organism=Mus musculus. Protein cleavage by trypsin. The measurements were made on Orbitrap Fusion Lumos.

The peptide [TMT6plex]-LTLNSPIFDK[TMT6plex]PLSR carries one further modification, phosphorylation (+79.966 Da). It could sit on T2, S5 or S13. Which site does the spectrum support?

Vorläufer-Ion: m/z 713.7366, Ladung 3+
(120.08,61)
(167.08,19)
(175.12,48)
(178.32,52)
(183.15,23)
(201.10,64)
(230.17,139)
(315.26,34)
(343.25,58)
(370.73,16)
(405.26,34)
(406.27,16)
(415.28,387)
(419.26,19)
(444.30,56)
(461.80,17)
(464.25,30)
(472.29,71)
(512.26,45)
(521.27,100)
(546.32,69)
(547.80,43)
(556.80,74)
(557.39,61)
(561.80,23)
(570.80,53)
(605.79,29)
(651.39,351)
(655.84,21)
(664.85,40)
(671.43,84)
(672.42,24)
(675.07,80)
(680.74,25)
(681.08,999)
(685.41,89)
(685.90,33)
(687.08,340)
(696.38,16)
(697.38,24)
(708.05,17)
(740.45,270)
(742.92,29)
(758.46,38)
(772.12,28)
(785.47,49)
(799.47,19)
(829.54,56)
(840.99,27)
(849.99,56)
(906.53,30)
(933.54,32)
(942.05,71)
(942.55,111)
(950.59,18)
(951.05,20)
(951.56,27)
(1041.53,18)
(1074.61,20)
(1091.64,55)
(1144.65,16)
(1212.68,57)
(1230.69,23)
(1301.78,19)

The residue carrying it is S5: [TMT6plex]-LTLNS[Phospho]PIFDK[TMT6plex]PLSR. When tested against b2+ at 444.30, b3+ at 557.39 and b4+ at 671.43, the placement at S5 holds and the placement at T2 does not. What is seen for y5++ at 415.28, y4+ at 472.29 and y9++ at 651.39 fits S5 and does not fit S13.

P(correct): 0.99
Annotated peaks:
120.08  imm F
175.12  y1+
230.17  tag ion
315.26  a1+
343.25  b1+
406.27  y5-H2O++
415.28  y5++
444.30  b2+
472.29  y4+
546.32  y7++
557.39  b3+
651.39  y9++
671.43  b4+
681.08  parent-H3PO4+++
685.90  y10-H3PO4++
740.45  b5-H3PO4+
742.92  y11-H3PO4++
785.47  b10-H3PO4++
799.47  y12-H3PO4++
829.54  y5+
849.99  y13-H3PO4++
950.59  b7-H3PO4+
1074.61  y7-NH3+
1091.64  y7+
1212.68  b9-H3PO4+
1301.78  y9+